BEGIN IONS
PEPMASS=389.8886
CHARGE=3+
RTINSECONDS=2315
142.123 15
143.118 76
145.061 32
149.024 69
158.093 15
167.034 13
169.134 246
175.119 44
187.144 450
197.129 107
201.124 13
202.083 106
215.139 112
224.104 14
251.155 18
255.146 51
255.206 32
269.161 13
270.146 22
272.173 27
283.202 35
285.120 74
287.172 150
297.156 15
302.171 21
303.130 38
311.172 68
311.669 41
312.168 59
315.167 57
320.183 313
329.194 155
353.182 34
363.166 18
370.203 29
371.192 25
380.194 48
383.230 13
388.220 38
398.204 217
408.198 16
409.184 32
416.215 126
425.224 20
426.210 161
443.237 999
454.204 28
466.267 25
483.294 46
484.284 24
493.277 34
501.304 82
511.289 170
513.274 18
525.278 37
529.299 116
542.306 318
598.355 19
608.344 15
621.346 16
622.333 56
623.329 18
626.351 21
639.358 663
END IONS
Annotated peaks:
- 175.119: y1+
- 272.173: y2+
- 329.194: y3+
- 443.237: y4+
- 542.306: y5+
- 639.358: y6+
- 320.183: y6++
- 215.139: b2+
- 302.171: b3+
- 416.215: b5+
- 529.299: b6+
- 626.351: b7+
- 158.093: y1-NH3+
- 255.146: y2-NH3+
- 312.168: y3-NH3+
- 425.224: y4-H2O+
- 426.210: y4-NH3+
- 525.278: y5-NH3+
- 622.333: y6-NH3+
- 311.669: y6-NH3++
- 197.129: b2-H2O+
- 398.204: b5-H2O+
- 511.289: b6-H2O+
- 608.344: b7-H2O+
- 187.144: a2+
- 388.220: a5+
- 501.304: a6+
- 598.355: a7+
- 145.061: internal-SG
- 201.124: internal-LS
- 202.083: internal-SGG
- 311.172: internal-PVN
- 315.167: internal-LSGG
ID: TLSGGIPVNGPR
Confidence: 99%
Modifications: none
Molecular formula: C50H86N16O16
Calculated mass: 1166.6408 Da
Mass error: +2.7 ppm
Matched intensity: 79%
Protein's organism: Homo sapiens
Observed mass: 1166.644 Da
Order taken from the database: T1-L2

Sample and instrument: Taxon: Homo sapiens. The proteins had been digested by trypsin. Fragmentation technique: HCD.